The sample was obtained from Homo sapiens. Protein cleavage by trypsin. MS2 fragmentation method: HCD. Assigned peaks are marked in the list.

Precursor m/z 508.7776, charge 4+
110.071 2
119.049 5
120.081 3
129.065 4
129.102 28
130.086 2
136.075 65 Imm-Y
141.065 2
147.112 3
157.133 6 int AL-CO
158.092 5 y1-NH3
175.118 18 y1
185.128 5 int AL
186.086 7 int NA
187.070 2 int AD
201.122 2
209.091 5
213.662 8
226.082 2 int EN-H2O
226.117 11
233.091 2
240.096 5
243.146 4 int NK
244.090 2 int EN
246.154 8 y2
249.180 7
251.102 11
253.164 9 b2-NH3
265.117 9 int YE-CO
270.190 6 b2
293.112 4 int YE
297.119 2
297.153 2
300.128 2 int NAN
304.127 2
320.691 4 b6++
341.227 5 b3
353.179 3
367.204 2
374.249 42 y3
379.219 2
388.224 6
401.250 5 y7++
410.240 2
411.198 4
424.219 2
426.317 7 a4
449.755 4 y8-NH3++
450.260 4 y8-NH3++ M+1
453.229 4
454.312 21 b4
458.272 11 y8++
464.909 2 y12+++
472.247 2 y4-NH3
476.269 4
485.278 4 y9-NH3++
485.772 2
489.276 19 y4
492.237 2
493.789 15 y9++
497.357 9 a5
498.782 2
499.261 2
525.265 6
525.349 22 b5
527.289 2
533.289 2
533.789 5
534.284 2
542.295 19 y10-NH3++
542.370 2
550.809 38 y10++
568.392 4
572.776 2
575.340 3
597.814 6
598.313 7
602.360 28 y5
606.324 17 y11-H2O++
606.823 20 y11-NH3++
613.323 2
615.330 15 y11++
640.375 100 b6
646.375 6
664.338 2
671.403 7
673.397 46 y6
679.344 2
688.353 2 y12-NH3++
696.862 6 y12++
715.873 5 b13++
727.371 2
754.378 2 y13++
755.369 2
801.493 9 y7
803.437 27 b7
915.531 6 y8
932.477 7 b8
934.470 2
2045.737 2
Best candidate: LRALADYENANKALDKAR (high, 99%)
Mods: none | Cleavages seen: 16 of 17 | Observed mass: 2031.081 Da | Residues whose order the peaks leave open: L1-R2